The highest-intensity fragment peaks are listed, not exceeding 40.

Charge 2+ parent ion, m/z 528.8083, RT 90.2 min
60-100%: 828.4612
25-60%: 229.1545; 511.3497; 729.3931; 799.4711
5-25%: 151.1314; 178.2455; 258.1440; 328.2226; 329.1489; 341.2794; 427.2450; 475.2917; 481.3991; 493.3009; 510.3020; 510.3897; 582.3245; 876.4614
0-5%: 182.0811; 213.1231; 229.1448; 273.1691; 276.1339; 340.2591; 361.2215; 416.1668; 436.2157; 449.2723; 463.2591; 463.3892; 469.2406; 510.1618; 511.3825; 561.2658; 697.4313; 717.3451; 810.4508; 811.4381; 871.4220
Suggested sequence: SAVPNLFVPL
Est. probability: 0.99
Elemental formula: C51H81N11O13 | Intensity explained: 63% | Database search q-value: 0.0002 | Protein: Alpha-adducin (ADD1, P35611) | Residues: 483-492 | Taxon: Homo sapiens | Order taken from the database: S1-V3, P4-N5, P9-L10
Fragment matches: 229.1545 = y2; 328.2226 = y3; 475.2917 = y4; 799.4711 = y7; 258.1440 = b3; 469.2406 = b5; 582.3245 = b6; 729.3931 = b7; 828.4612 = b8; 810.4508 = b8-H2O; 811.4381 = b8-NH3

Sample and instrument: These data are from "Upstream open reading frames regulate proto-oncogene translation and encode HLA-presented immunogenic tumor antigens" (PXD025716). The material is from Homo sapiens. Enzyme: none (no digestion step). The peptide ions were fragmented by CID.